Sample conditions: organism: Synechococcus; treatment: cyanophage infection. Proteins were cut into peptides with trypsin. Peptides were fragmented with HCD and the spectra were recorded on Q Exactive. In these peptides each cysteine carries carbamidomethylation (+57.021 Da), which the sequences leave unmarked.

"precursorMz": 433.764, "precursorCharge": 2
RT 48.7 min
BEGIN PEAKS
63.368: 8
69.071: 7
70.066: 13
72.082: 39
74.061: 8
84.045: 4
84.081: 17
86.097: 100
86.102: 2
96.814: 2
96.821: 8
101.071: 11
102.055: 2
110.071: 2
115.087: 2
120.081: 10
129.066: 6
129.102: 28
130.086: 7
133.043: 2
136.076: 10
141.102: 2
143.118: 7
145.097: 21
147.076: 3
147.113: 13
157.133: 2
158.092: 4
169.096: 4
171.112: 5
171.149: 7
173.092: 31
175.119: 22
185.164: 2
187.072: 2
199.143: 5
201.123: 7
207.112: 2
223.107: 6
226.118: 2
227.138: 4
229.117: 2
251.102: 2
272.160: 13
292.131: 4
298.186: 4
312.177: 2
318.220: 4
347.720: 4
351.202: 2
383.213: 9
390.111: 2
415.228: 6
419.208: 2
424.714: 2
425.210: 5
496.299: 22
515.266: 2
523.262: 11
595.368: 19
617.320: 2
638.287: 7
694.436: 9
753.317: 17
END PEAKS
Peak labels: y1 at 175.119 | y2 at 312.177 | y3 at 383.213 | y4 at 496.299 | y5 at 595.368 | y5++ at 298.186 | y6 at 694.436 | y6++ at 347.720 | b2 at 173.092 | b3 at 272.160 | y1-NH3 at 158.092 | a1 at 74.061 | a2 at 145.097 | int AV-CO at 143.118 | int AV at 171.112 | int VV-CO at 171.149 | int VV at 199.143 | V immonium at 72.082 | L/I immonium at 86.097 | H immonium at 110.071
Interpretation: TAVVIAHR
Match confidence: 0.99
Close rivals: none
Modifications: none | Calculated monoisotopic mass: 865.5134 Da | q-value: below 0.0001 | Neutral mass: 865.513 Da | Order not fixed by the main ion series: T1-A2